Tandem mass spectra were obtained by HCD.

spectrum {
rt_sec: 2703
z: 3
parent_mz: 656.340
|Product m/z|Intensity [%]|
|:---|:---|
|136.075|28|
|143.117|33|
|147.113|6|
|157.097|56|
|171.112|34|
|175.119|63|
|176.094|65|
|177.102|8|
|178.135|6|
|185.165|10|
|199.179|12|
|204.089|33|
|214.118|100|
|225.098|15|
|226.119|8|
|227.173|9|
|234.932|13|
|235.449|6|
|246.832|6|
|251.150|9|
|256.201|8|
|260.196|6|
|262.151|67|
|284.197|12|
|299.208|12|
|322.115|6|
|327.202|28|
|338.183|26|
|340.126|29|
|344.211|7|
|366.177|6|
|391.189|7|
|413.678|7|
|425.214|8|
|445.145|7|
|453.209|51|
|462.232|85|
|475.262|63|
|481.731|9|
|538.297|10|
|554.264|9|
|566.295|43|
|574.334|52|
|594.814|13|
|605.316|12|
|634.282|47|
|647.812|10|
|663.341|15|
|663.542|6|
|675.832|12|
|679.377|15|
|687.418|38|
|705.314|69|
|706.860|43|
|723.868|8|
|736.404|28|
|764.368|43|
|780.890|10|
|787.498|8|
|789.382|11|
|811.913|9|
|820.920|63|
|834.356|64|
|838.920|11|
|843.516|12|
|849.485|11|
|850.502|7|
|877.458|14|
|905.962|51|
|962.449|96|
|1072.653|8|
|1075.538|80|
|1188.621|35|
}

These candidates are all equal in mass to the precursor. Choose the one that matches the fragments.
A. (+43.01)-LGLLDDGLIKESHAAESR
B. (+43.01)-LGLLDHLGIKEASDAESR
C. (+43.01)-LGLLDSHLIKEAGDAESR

Final answer: C, (+43.01)-LGLLDSHLIKEAGDAESR.

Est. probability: 90%
Annotated peaks: 214.118: b2, 962.449: y9, 462.232: y4, 1075.538: y10, 705.314: y7, 262.151: y2, 834.356: y8, 820.920: y15^2, 175.119: y1, 157.097: b1, 905.962: y17^2, 453.209: LDSH internal, 634.282: y6, 764.368: y14^2, 706.860: y13^2, 1188.621: y11, 171.112: GL internal, 143.117: GL-CO internal, 340.126: DSH internal, 327.202: b3, 338.183: SHL internal, 225.098: SH internal, 663.341: y12^2, 877.458: y16^2, 594.814: y11^2, 284.197: GLL internal, 299.208: a3, 199.179: LL-CO internal, 251.150: HL internal, 481.731: y9^2, 811.913: y15-H2O^2, 227.173: LL internal, 391.189: y3, 322.115: DSH-H2O internal